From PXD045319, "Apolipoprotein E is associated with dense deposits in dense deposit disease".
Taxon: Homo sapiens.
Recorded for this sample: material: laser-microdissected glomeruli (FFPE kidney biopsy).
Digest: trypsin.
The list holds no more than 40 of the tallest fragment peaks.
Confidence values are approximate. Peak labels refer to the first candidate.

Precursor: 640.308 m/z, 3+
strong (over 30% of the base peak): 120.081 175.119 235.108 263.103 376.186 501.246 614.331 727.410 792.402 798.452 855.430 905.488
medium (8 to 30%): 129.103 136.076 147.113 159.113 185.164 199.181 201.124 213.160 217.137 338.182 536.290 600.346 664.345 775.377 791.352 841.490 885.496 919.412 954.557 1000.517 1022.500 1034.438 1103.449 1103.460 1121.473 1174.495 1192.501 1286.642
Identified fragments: y1 at 175.119; y2 at 338.182; y3 at 501.246; y4 at 614.331; y5 at 727.410; y6 at 798.452; y7 at 885.496; y8 at 1000.517; y11 at 1286.642; b8 at 791.352; b9 at 919.412; b10 at 1034.438; b11 at 1121.473; b12 at 1192.501; b11-H2O at 1103.449; b12-H2O at 1174.495; Imm-F at 120.081; Imm-Y at 136.076
Shortlist:
* SGFGFHSAQDSALLYYR (near certain)
Molecular formula: C88H123N23O26
Explained intensity: 56%
Order not fixed by the main ion series: S1-H6, S7-A8